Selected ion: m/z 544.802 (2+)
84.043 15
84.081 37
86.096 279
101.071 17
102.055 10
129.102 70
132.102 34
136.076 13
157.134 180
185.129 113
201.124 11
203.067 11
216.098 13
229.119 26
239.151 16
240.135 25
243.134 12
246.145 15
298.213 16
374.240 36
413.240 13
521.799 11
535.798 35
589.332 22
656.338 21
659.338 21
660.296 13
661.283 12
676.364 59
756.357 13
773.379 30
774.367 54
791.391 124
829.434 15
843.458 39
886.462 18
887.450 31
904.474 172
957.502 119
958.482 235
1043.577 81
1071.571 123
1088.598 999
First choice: ALLDSSQKNL [99%]
Mods: none; Chemical formula: C46H81N13O17; Share of listed intensity explained: 79%; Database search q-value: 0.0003; Protein: Zinc finger protein 669 (ZNF669, Q96BR6); Location: 105-114; Species: Homo sapiens; Precursor neutral mass: 1087.589 Da; Stretches of unproven order: A1-L2, S6-Q7
What each peak is: 84.043 immonium Q-NH3; 84.081 immonium K-NH3; 86.096 immonium L/I; 101.071 immonium Q; 132.102 y1; 157.134 a2; 185.129 b2; 203.067 internal-DS; 216.098 internal-SQ; 229.119 y2-NH3; 246.145 y2; 298.213 b3; 374.240 y3; 413.240 b4; 535.798 prec-H2O^2+; 589.332 y5; 659.338 y6-NH3; 676.364 y6; 773.379 y7-H2O; 774.367 y7-NH3; 791.391 y7; 843.458 b8; 886.462 y8-H2O; 887.450 y8-NH3; 904.474 y8; 957.502 b9; 1088.598 prec

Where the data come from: Sample species: Homo sapiens. Sample details: run type: fraction series; strain: SK-N-MC expressing HLA-A*02:01; material: cells; health: Ewing sarcoma; treatment: untreated; extract: HLA class I peptides (bb7.2 immunoprecipitation); fraction: 6. The analysis was done without digesting the sample with a protease. Spectra were acquired on Orbitrap Fusion.